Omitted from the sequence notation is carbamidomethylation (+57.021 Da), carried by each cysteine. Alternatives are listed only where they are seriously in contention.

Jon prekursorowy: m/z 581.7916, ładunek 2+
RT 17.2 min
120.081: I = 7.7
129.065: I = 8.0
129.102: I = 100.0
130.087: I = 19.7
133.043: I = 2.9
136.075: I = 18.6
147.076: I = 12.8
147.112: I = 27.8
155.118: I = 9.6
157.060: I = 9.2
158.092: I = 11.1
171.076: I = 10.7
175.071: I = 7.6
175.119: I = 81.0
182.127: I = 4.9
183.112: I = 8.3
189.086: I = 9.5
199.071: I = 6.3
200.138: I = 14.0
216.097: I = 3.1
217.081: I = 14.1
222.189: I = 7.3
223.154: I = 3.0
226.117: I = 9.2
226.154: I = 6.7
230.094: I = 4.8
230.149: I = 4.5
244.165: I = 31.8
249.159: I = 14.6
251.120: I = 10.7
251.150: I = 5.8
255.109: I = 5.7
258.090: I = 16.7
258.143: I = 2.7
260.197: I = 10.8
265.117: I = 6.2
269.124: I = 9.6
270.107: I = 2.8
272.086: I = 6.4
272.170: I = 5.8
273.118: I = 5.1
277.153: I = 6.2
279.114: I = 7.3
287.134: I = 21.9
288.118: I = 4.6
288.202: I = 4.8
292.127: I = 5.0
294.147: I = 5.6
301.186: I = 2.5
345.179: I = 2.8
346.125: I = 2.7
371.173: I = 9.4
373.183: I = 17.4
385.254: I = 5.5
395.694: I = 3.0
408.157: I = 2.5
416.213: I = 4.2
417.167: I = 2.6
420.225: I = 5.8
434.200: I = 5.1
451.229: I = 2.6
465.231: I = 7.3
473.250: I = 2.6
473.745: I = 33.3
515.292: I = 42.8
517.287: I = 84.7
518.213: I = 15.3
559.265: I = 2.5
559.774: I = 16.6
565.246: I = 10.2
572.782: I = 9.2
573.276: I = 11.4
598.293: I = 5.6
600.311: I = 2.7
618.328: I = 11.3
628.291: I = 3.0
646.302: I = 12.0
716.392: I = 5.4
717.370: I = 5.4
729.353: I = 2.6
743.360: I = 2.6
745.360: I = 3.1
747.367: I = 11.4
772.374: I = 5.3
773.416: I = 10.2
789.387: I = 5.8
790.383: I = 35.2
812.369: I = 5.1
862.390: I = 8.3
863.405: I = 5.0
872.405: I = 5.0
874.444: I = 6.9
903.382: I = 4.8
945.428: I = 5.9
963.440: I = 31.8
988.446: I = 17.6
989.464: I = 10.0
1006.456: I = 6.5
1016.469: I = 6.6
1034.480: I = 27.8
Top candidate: KATDETPCLK
Certainty: 99%
Modified residues: only the fixed ones; Calculated mass: 1161.5700 Da; Error: -1.1 ppm; Intensity explained: 32%; Bonds covered: 9 of 9; Source protein: DNA ligase 3 (Lig3, P97386); Residues: 928-937; Protein's organism: Mus musculus; Precursor neutral mass: 1161.569 Da
Interpreted peaks: 147.112 -> y1+ +K | 260.197 -> y2+ +L | 420.225 -> y3+ +C | 618.328 -> y5+ +TP | 747.367 -> y6+ +E | 862.390 -> y7+ +D | 963.440 -> y8+ +T | 1034.480 -> y9+ +A | 200.138 -> b2+ +KA | 301.186 -> b3+ +T | 416.213 -> b4+ +D | 646.302 -> b6+ +ET | 743.360 -> b7+ +P | 903.382 -> b8+ +C | 1016.469 -> b9+ +L | 129.102 -> y1-H2O+ | 130.087 -> y1-NH3+ | 600.311 -> y5-H2O+ | 729.353 -> y6-H2O+ | 945.428 -> y8-H2O+ | 182.127 -> b2-H2O+ | 183.112 -> b2-NH3+ | 628.291 -> b6-H2O+ | 572.782 -> p-H2O++ | 573.276 -> p-NH3++ | 270.107 -> int. ATD-H2O | 288.118 -> int. ATD | 346.125 -> int. TDE | 371.173 -> int. PCL | 133.043 -> imm C(cam)

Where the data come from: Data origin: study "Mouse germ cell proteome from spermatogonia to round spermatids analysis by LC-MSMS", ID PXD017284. Species of origin: Mus musculus. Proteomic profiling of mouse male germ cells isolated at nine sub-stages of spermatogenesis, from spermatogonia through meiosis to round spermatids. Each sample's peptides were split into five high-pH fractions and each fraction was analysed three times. Digestion of the proteins employed trypsin. Spectra from Q Exactive HF, fragmentation method HCD.